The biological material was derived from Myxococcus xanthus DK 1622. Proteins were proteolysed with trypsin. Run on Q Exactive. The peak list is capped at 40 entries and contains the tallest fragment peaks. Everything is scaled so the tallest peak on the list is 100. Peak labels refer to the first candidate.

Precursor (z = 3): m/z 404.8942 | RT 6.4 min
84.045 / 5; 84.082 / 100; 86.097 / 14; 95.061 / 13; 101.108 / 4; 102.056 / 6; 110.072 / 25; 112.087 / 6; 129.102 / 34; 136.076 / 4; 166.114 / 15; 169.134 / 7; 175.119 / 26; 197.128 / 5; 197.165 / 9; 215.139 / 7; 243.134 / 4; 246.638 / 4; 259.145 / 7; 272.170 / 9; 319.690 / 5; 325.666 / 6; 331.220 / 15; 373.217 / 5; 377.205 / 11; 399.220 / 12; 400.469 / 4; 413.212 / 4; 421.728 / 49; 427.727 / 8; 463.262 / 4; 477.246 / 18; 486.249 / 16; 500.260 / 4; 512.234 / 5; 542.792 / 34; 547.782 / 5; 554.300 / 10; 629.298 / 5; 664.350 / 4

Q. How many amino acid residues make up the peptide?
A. It has 10 residues.

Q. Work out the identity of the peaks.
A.
| m/z | ion |
|---|---|
| 175.119 | y1+ +R |
| 331.220 | y2+ +R |
| 166.114 | y2++ |
| 259.145 | y4++ +AD |
| 421.728 | y7++ +PVE |
| 486.249 | y8++ +E |
| 542.792 | y9++ +L |
| 500.260 | y4-NH3+ |
| 629.298 | y5-NH3+ |
| 413.212 | y7-NH3++ |
| 477.246 | y8-H2O++ |
| 101.108 | a1+ |
| 399.220 | precursor-NH3+++ |
| 169.134 | int PV-CO |
| 197.128 | int PV |
| 215.139 | int LE-CO |
| 243.134 | int LE |
| 512.234 | int PVEAD |
| 84.045 | immonium E-H2O |
| 84.082 | immonium K-NH3 |
| 86.097 | immonium L/I |
| 102.056 | immonium E |
| 112.087 | immonium R-NH3 |

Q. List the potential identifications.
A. KLEPVEADRR
Confidence in the match: very strong, 99%

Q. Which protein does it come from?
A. Lipoprotein (MXAN_3835, Q1D5Q6), residues 62 to 71.

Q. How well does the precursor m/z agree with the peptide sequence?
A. theoretical_mz=404.8947; error=-1.2 ppm.

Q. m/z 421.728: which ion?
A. m/z 421.728 is labelled y7++, which refers to the last 7 residues (PVEADRR), charge 2+.

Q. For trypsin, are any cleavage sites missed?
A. No cut occurred after K1 and R9, so the count is 2.